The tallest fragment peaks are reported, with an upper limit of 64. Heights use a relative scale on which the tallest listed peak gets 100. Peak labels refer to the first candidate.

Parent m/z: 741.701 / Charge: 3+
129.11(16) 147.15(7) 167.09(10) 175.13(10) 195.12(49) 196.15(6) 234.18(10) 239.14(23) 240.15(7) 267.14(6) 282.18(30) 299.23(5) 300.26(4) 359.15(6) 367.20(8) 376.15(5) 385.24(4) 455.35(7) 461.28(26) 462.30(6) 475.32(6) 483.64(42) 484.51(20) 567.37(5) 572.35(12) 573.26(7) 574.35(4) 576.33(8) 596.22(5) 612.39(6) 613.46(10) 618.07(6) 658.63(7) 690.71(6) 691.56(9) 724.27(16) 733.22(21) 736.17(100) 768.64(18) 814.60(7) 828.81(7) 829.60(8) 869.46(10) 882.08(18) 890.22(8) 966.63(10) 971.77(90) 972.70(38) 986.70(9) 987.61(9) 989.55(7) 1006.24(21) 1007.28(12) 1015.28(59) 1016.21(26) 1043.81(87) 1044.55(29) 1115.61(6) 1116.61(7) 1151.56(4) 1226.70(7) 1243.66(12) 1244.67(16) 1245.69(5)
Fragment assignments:
ion	m/z
y_1 +R	175.13
y_4 +QGT	461.28
y_5 +D	576.33
y_7 +QW	890.22
y_8 +V	989.55
y_14^2	828.81
y_17^2 +PST	971.77
y_18^2 +S	1015.28
y_19^2 +G	1043.81
b_2 +HG	195.12
b_3 +S	282.18
b_6 +PST	567.37
b_12^2	618.07
b_16^2	882.08
y_18-18^2	1006.24
a_2 or y_3^2	167.09
precursor-18^3	736.17
y_4 M+1	462.30
Suggested sequence: HGSPSTPDRTVVVQWDQGTR
Probability correct: 99%
Mods: none; Elemental formula: C94H147N31O32; Theoretical neutral mass: 2222.0828 Da; Share of listed intensity explained: 51%; Backbone bonds with an ion: 9 of 19; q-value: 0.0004; Protein's organism: Mus musculus; Order not shown by the fragments: P4-T6, P7-V12, Q14-W15, Q17-T19

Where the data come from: Sample: Mus musculus. Nuclear extracts, anti-FLAG M2 magnetic bead IP, on-bead trypsin/LysC digestion, C18 StageTip desalting; nano-LC on 50 cm C18 column, 100 min gradient, Orbitrap Fusion with HCD fragmentation and ion trap MS2; label-free quantification. Experimental condition: strain: TX1072 female embryonic stem cell line or derived clone; material: embryonic stem cell nuclear extract; extract: anti-FLAG immunoprecipitation, on-bead digest. Protease: trypsin. Recorded with HCD fragmentation (instrument: Orbitrap Fusion). Fragment m/z values are accurate only to about 0.5.